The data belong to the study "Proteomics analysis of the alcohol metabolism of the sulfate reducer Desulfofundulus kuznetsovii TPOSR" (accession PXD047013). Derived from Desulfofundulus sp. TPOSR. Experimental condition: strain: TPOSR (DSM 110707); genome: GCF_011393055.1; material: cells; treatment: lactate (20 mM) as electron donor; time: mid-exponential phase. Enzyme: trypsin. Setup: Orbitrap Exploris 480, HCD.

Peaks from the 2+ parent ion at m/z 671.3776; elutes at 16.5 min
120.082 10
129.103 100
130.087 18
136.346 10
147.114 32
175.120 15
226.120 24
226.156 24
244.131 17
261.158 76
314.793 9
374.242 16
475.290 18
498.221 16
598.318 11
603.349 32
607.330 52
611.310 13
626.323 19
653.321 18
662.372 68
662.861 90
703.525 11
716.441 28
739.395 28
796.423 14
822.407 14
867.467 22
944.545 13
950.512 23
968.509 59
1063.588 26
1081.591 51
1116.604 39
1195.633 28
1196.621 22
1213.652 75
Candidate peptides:
#1 KPGDEVIGATINK	99%
Modifications: none
Elemental formula: C58H100N16O20
Theoretical neutral mass: 1340.7300 Da
Mass error: +7.9 ppm
Intensity explained: 90%
Neutral mass: 1340.741 Da
Ions assigned:
120.082 10 unassigned
129.103 100 y1-H2O+
130.087 18 y1-NH3+
136.346 10 unassigned
147.114 32 y1+
175.120 15 unassigned
226.120 24 unassigned
226.156 24 b2+
244.131 17 y2-NH3+
261.158 76 y2+
314.793 9 unassigned
374.242 16 y3+
475.290 18 y4+
498.221 16 internal-PGDEV
598.318 11 b12++
603.349 32 y6+
607.330 52 y12++
611.310 13 internal-PGDEVI
626.323 19 b6+
653.321 18 unassigned
662.372 68 parent-H2O++
662.861 90 parent-NH3++
703.525 11 unassigned
716.441 28 y7+
739.395 28 b7+
796.423 14 b8+
822.407 14 unassigned
867.467 22 b9+
944.545 13 y9+
950.512 23 b10-H2O+
968.509 59 b10+
1063.588 26 b11-H2O+
1081.591 51 b11+
1116.604 39 y11+
1195.633 28 b12+
1196.621 22 y12-NH3+
1213.652 75 y12+